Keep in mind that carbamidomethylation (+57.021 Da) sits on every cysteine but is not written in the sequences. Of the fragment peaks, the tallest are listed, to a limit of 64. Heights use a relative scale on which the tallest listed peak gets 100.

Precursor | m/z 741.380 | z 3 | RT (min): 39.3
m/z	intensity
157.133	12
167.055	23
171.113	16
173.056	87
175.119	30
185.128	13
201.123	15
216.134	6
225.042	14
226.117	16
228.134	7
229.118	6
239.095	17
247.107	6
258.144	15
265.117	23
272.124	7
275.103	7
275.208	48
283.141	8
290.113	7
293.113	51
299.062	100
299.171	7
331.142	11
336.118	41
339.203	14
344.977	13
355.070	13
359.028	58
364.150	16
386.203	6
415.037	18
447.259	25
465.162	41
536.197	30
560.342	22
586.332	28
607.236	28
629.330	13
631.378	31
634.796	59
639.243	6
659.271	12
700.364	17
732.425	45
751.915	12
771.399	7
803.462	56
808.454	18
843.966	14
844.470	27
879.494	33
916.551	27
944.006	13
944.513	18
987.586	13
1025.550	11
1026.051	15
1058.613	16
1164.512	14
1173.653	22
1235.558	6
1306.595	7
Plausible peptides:
1. [Carbamyl]-EYEAALNSKDAALATALGDKK	0.99
Modifications: carbamylation on the N-terminus
From protein: Lamin-B1 (LMNB1, P20700)
Position in protein: 137-157
Organism: Homo sapiens
Order not shown by the fragments: N7-K9, G18-D19
What each peak is:
ion	m/z
int AL-CO	157.133
int LG	171.113
b1+	173.056
int AL	185.128
int SK	216.134
int LN	228.134
int YE-CO	265.117
int EAA	272.124
int YE-H2O	275.103
y2+	275.208
int YE	293.113
int ALN	299.171
b2+	336.118
int YEA	364.150
int ALNS	386.203
y4+	447.259
b3+	465.162
b4+	536.197
y5+	560.342
b5+	607.236
y6+	631.378
y7+	732.425
y15++	751.915
y8+	803.462
y16++	808.454
y17++	843.966
y17++ 13C	844.470
y18++	879.494
y9+	916.551
y19++	944.006
y19++ 13C	944.513
y10+	987.586
y20++	1025.550
y20++ 13C	1026.051
y11+	1058.613
b10+	1164.512
y12+	1173.653
b11+	1235.558
b12+	1306.595

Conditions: The sample comes from Homo sapiens. Conditions of this sample: material: lung tissue; clinical group: lung squamous cell carcinoma tumor; method: label-free LC-MS/MS, Q Exactive, basic reversed-phase fractionation; fraction: bRPLC fraction 07. Digestion protease: trypsin. Fragmentation = HCD.